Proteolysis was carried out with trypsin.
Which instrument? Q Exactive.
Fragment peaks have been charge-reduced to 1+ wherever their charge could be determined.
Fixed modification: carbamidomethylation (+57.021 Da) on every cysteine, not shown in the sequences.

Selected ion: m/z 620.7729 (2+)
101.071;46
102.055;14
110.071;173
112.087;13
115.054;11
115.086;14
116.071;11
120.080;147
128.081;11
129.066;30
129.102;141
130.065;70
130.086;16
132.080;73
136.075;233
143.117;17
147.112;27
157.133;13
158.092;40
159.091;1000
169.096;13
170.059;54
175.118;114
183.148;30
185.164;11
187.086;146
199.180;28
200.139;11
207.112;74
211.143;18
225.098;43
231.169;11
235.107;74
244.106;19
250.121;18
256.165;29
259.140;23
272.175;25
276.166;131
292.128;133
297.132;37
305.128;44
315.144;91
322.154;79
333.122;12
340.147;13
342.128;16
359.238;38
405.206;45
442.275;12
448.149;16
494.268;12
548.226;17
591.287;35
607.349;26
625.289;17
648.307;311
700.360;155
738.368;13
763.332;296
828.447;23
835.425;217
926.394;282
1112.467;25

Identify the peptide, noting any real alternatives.
GAWYDGWETR
Chance of being right: 0.99
Alternative assignments: none

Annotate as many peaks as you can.
* 101.071 = a2
* 102.055 = E immonium
* 112.087 = R-NH3 immonium
* 129.066 = b2
* 136.075 = Y immonium
* 158.092 = y1-NH3
* 159.091 = W immonium
* 175.118 = y1
* 244.106 = internal GW
* 259.140 = y2-NH3
* 276.166 = y2
* 297.132 = b3-H2O
* 315.144 = b3
* 405.206 = y3
* 548.226 = y8-NH3^2
* 591.287 = y4
* 648.307 = y5
* 763.332 = y6
* 926.394 = y7
* 1112.467 = y8